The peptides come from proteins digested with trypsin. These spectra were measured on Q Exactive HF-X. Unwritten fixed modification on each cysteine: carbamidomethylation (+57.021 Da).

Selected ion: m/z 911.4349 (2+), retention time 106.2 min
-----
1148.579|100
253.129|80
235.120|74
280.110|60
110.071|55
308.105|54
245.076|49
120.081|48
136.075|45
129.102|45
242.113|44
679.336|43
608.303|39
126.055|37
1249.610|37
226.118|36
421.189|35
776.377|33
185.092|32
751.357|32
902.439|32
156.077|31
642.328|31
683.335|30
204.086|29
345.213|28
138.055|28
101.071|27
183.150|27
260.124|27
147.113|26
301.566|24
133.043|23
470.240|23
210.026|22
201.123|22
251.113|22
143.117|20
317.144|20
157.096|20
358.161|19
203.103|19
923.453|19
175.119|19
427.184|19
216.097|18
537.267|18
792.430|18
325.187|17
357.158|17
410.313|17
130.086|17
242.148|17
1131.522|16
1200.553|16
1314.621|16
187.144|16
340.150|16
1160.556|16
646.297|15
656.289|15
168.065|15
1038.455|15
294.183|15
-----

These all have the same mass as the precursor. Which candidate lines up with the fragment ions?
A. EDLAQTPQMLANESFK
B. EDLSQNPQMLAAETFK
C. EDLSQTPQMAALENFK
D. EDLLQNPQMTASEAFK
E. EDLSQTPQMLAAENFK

Pick E, EDLSQTPQMLAAENFK. Series b and y, matched ions: 5 for A, 5 for B, 9 for C, 4 for D and 11 for E.

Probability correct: 99%
Matched peaks: immonium Q at 101.071, immonium F at 120.081, y1-H2O at 129.102, y1-NH3 at 130.086, y1 at 147.113, b2 at 245.076, y2 at 294.183, internal-SQT at 317.144, b3-H2O at 340.150, internal-PQM at 357.158, b3 at 358.161, b4-H2O at 427.184, internal-PQML at 470.240, y4 at 537.267, y5 at 608.303, b6-H2O at 656.289, y6 at 679.336, y7 at 792.430, precursor-H2O(2+) at 902.439, y8 at 923.453, y10 at 1148.579, y11 at 1249.610